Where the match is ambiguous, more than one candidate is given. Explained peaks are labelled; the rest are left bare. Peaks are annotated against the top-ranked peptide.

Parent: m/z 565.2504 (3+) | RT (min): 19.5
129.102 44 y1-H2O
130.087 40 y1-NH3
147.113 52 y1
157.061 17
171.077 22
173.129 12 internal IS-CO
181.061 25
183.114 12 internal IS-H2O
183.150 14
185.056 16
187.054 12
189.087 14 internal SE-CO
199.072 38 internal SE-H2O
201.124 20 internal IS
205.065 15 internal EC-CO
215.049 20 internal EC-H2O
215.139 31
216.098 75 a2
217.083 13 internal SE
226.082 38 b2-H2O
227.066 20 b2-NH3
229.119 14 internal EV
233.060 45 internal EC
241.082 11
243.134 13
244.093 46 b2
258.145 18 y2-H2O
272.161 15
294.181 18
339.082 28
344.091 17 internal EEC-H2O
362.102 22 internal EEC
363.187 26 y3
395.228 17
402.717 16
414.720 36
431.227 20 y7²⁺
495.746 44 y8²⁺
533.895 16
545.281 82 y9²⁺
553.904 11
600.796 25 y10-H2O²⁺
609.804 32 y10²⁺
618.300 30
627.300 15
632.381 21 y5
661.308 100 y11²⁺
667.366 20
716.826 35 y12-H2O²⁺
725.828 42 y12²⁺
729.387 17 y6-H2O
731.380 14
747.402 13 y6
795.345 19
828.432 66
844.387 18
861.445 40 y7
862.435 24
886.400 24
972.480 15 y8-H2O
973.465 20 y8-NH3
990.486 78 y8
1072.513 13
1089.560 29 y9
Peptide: NEECEVENDRISEK (confidence 99%)
Modifications: none | Calculated mass: 1692.7261 Da | Intensity explained: 68% | Bond coverage: 10 of 13 | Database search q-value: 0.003

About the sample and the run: Protein cleavage by trypsin. Peptides were fragmented with HCD.